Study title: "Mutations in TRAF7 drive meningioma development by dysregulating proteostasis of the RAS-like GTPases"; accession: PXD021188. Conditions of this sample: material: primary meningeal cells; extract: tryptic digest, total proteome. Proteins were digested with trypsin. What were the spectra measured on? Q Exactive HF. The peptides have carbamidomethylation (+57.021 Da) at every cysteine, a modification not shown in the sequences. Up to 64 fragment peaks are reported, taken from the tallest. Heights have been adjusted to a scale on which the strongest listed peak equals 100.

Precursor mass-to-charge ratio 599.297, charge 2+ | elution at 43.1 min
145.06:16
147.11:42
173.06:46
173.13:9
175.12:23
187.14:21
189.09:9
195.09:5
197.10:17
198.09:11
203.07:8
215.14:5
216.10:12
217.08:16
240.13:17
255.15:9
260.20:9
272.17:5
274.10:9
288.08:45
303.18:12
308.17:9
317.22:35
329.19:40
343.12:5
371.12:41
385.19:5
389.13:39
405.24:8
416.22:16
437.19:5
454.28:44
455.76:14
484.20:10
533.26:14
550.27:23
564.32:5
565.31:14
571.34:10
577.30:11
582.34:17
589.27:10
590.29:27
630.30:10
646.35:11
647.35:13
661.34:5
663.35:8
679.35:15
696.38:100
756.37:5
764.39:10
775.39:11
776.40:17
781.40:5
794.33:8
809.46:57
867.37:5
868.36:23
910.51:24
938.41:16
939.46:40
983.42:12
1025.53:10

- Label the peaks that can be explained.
  a2 at 145.06 | y1 at 147.11 | b2 at 173.06 | internal TL-28 at 187.14 | internal DT-28 at 189.09 | internal HG at 195.09 | internal TL at 215.14 | internal DT at 217.08 | y2 at 260.20 | internal GDT at 274.10 | b3 at 288.08 | internal HGI at 308.17 | y3 at 317.22 | b4-18 at 371.12 | b4 at 389.13 | internal NQHG at 437.19 | y4 at 454.28 | y8^2 at 455.76 | b5-18 at 484.20 | y10-17^2 at 533.26 | y5-17 at 565.31 | y5 at 582.34 | p-18^2 at 590.29 | y6 at 696.38 | y7 at 809.46 | y8 at 910.51 | y9 at 1025.53

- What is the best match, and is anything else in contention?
  DGDTLNQHGIK, firm, 99%